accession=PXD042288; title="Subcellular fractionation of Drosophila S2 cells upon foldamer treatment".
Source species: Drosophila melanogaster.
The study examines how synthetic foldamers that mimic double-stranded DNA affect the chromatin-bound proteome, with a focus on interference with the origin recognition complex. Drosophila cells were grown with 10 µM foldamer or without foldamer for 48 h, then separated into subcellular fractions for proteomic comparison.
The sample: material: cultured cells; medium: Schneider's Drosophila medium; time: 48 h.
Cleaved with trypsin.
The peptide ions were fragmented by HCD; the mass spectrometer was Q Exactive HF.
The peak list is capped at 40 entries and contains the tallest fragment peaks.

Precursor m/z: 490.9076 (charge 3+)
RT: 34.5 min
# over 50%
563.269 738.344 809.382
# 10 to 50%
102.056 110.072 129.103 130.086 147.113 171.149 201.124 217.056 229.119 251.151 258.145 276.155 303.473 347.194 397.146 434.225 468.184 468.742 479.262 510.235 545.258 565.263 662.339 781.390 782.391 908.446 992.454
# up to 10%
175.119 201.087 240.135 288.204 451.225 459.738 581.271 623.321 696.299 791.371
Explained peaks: 147.113 = y1, 276.155 = y2, 347.194 = y3, 434.225 = y4, 563.269 = y5, 662.339 = y6, 992.454 = y10, 565.263 = y11 2+, 229.119 = b2, 479.262 = b4, 240.135 = b4 2+, 623.321 = b6, 738.344 = b7, 809.382 = b8, 908.446 = b9, 129.103 = y1-H2O, 130.086 = y1-NH3, 258.145 = y2-H2O, 545.258 = y5-H2O, 791.371 = b8-H2O, 201.124 = a2, 781.390 = a8, 201.087 = internal AE, 251.151 = internal IH, 397.146 = internal HGSD, 102.056 = imm E, 110.072 = imm H
Candidate sequences:
- N(+0.98)IIHGSDAVESAEK: 98%
Chemical formula: C61H99N17O25
Monoisotopic mass: 1469.6998 Da
Mass error: +0.8 ppm
Bonds covered: 11 of 13
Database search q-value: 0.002
Protein: Nucleoside diphosphate kinase (awd, P08879)
Species: Drosophila melanogaster
Neutral mass: 1469.701 Da